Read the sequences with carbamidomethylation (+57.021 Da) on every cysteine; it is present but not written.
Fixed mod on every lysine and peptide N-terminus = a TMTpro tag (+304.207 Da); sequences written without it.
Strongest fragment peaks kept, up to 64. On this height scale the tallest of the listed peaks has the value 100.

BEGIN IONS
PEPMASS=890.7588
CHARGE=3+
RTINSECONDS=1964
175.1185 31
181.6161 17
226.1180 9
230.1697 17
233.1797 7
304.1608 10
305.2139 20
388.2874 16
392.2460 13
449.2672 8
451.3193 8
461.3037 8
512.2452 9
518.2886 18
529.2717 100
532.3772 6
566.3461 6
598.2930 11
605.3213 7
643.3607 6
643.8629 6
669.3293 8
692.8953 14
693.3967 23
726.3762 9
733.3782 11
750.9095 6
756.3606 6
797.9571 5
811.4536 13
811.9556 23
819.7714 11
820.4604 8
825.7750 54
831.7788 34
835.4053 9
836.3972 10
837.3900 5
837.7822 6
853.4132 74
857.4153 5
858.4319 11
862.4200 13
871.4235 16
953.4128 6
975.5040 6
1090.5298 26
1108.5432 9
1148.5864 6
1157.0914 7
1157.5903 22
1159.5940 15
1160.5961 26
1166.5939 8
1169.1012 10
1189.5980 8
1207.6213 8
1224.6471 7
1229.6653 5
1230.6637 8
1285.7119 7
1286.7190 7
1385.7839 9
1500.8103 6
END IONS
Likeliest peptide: SGS[Phospho]SQELDVKPSAS[Phospho]PQER
Certainty: fair, 80%
Lower-ranked matches: SGSS[Phospho]QELDVKPSAS[Phospho]PQER [speculative, 20%]
These differ only in where the modification sits.
Fragment ions, taking the likeliest candidate: 175.1185 = y1, 304.1608 = y2, 529.2717 = y4, 392.2460 = b1, 449.2672 = b2, 512.2452 = y4-NH3, 598.2930 = y5-H3PO4, 669.3293 = y6-H3PO4, 756.3606 = y7-H3PO4, 853.4132 = y8-H3PO4, 1285.7119 = y9-H3PO4, 643.3607 = y9-H3PO4^2, 692.8953 = y10-H3PO4^2, 518.2886 = b3-H3PO4, 605.3213 = b4-H3PO4, 733.3782 = b5-H3PO4, 862.4200 = b6-H3PO4, 975.5040 = b7-H3PO4, 1090.5298 = b8-H3PO4, 1189.5980 = b9-H3PO4, 811.4536 = b10-H3PO4^2, 226.1180 = internal-PQ, 532.3772 = internal-VK, 305.2139 = cleaved tag, 643.8629 = y9-H3PO4^2 isotope, 693.3967 = y10-H3PO4^2 isotope, 811.9556 = b10-H3PO4^2 isotope, 1286.7190 = y9-H3PO4 isotope

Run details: The material is from Homo sapiens. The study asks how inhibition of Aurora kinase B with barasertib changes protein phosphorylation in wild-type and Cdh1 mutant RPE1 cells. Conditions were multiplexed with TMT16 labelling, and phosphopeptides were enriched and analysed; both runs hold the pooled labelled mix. Sample conditions: strain: RPE1; material: cells; tmt mix: wild type and Cdh1 mutant, barasertib and untreated. The sample was digested using trypsin. The instrument in this experiment was Orbitrap Eclipse; ions were fragmented by HCD.